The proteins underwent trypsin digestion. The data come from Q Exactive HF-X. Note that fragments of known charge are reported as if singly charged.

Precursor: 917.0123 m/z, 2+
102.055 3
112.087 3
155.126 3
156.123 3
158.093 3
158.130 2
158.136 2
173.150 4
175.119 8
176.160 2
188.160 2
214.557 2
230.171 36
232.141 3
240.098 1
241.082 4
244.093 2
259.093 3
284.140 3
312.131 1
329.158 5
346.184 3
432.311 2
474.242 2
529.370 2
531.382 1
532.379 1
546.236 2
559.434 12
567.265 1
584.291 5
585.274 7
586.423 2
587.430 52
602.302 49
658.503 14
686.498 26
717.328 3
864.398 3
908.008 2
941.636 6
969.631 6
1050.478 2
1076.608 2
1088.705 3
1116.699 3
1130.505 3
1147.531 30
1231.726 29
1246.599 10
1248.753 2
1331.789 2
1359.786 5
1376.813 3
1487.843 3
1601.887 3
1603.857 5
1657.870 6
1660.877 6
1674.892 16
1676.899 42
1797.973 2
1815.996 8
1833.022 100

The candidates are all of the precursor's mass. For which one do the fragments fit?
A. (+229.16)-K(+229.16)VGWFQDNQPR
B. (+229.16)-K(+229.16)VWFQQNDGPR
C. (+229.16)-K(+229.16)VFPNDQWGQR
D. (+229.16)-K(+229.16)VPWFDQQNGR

Candidate D.

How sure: firm, 99%
Annotation:
* 1833.02 = precursor
* 587.43 = b1
* 602.30 = y5
* 230.17 = cleaved tag
* 1147.53 = y9
* 1231.73 = b6
* 686.50 = b2
* 658.50 = a2
* 559.43 = a1
* 1246.60 = y10
* 175.12 = y1
* 585.27 = y5-NH3
* 969.63 = b4
* 941.64 = a4
* 1359.79 = b7
* 329.16 = y3-NH3
* 232.14 = y2
* 158.09 = y1-NH3
* 1487.84 = b8
* 1088.71 = a5
* 1116.70 = b5
* 1601.89 = b9
* 346.18 = y3
* 864.40 = y7
* 112.09 = imm R-NH3
* 717.33 = y6
* 1130.51 = y9-NH3
* 284.14 = int(PW)
* 546.24 = int(PWFD)
* 474.24 = y4
* 1331.79 = a7
* 1050.48 = y8
* 908.01 = precursor-H2O++
* 244.09 = int(DQ)